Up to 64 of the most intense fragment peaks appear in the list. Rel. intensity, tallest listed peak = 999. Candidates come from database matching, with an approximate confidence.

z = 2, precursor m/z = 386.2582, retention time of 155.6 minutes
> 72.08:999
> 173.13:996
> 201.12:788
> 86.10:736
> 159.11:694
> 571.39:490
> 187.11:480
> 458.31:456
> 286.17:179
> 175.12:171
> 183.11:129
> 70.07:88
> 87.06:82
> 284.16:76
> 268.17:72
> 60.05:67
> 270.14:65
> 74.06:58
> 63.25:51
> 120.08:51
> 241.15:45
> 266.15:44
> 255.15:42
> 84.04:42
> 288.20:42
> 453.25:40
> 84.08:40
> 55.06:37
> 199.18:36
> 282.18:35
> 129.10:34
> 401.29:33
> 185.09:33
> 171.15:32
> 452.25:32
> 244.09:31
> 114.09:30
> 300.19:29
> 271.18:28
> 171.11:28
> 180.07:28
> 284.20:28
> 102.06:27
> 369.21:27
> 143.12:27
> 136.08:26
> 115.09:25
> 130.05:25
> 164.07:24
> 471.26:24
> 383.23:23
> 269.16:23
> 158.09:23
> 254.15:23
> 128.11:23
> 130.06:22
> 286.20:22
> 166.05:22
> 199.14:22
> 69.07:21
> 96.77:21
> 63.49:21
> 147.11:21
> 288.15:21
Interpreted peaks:
60.05	a1
86.10	imm. L/I
143.12	internal-IG-CO
158.09	y1-NH3
171.11	internal-IG
173.13	a2
175.12	y1
183.11	b2-H2O
201.12	b2
271.18	y2-NH3
284.20	internal-LIG
286.20	y5++
288.20	y2
401.29	y3
458.31	y4
571.39	y5
Candidate peptides:
1. SLIGLLR: fair, 75%
2. none of these: speculative, 25%
Precursor neutral mass: 770.502 Da

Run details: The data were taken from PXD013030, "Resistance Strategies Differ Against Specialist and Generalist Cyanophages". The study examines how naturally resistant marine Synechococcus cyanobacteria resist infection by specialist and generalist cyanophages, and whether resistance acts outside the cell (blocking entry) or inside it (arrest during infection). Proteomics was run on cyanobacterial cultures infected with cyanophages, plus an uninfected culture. Experimental condition: organism: Synechococcus; treatment: cyanophage infection. Digestion protease: trypsin. Instrument used: Q Exactive. Fragmentation used: HCD.